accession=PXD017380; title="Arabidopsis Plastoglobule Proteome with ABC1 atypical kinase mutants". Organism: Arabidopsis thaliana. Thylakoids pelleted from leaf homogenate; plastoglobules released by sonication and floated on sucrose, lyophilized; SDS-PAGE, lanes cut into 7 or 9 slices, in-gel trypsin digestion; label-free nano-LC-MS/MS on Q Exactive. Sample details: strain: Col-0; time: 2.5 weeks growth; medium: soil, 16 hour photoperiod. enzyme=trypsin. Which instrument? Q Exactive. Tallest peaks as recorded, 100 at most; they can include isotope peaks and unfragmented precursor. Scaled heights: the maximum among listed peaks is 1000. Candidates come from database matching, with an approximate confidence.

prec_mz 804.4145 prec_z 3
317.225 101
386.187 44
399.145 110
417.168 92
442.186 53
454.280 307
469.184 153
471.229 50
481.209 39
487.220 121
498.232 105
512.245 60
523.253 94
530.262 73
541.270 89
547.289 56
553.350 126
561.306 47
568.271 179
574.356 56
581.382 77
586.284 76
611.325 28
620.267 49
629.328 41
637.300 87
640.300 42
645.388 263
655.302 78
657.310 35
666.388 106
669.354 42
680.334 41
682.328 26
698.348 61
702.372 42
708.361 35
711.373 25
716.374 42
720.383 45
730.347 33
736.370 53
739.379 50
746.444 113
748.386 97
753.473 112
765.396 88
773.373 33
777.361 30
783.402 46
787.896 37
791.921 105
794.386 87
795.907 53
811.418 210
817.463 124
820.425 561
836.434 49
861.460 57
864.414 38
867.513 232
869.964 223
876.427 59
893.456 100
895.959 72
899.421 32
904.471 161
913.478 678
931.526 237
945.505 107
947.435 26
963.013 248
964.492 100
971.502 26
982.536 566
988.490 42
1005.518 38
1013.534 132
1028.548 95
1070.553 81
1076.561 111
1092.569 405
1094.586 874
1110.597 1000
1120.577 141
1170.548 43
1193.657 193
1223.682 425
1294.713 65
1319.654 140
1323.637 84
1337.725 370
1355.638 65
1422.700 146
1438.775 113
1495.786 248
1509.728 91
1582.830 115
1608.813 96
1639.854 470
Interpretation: GDVNTVSVGSGTNIQDNSLVHVAK
Assignment confidence: 99%
Theoretical neutral mass: 2410.2088 Da
Mass error: +5.3 ppm
Fragment matches:
317.23 y3+
454.28 y4+
553.35 y5+
753.47 y7+
867.51 y8+
982.54 y9+
1110.60 y10+
1223.68 y11+
1337.73 y12+
669.35 y12++
1438.78 y13+
1495.79 y14+
1582.83 y15+
791.92 y15++
1639.85 y16+
820.43 y16++
869.96 y17++
913.48 y18++
963.01 y19++
1013.53 y20++
1070.55 y21++
487.22 b5+
586.28 b6+
1092.57 y10-H2O+
547.29 y10-NH3++
711.37 y13-NH3++
783.40 y15-NH3++
811.42 y16-H2O++
861.46 y17-NH3++
904.47 y18-H2O++
568.27 b6-H2O+
655.30 b7-H2O+
899.42 b10-NH3+
1170.55 b13-H2O+
Probably co-isolated: SNNTVYNATAGGIISK (2+), giving y6+ 574.36, y8+ 746.44, y10+ 931.53, y11+ 1094.59, y12+ 1193.66, y13+ 1294.71